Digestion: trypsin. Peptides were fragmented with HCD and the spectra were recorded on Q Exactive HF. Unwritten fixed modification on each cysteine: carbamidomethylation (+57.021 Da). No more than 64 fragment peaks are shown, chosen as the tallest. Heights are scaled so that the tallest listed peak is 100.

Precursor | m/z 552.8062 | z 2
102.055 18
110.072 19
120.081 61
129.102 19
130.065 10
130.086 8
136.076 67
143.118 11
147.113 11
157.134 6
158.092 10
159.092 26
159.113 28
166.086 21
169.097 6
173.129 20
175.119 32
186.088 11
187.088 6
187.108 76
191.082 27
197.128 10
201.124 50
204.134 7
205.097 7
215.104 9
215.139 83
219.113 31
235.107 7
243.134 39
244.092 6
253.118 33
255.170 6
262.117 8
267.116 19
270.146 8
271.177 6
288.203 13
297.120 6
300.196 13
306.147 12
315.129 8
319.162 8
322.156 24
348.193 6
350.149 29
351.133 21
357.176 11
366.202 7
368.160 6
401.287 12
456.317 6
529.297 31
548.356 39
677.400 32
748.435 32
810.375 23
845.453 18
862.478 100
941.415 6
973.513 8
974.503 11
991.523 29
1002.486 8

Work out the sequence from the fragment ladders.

The precursor, m/z 552.8062 with charge state 2+, has neutral mass 1103.598 Da.

We read the y series from the C-terminus, starting from water plus a proton (19.018):
y1 175.119: +156.101 = R
y2 288.203: +113.084 = L/I
y3 401.287: +113.084 = L/I
y4 548.356: +147.069 = F
y5 677.400: +129.044 = E
y6 748.435: +71.035 = A
y7 862.478: +114.043 = N
y8 991.523: +129.045 = E
Beyond the last y ion, up to the whole peptide (MH+): 113.08 = L/I

The b-ion series, read from the N-terminus, with a start of 1.007 (one proton):
b2 243.134: +242.127 = maybe E + L/I, or K + N; order not shown
b3 357.176: +114.042 = N

The sequence assigned to this spectrum is LENAEFLLR, and its computed mass is 1103.598 Da. The masses do not tell L from I, so that choice is not read from the ladders.

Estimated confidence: 99%
Fragment matches: immonium E (102.055), immonium F (120.081), y1-NH3+ (158.092), y1+ (175.119), internal NA (186.088), a2+ (215.139), b2+ (243.134), internal EN (244.092), y2-NH3+ (271.177), y2+ (288.203), internal ENA-H2O (297.120), internal ENA (315.129), b3+ (357.176), y3+ (401.287), y4+ (548.356), y5+ (677.400), y6+ (748.435), y7-NH3+ (845.453), y7+ (862.478), y8-H2O+ (973.513), y8-NH3+ (974.503), y8+ (991.523)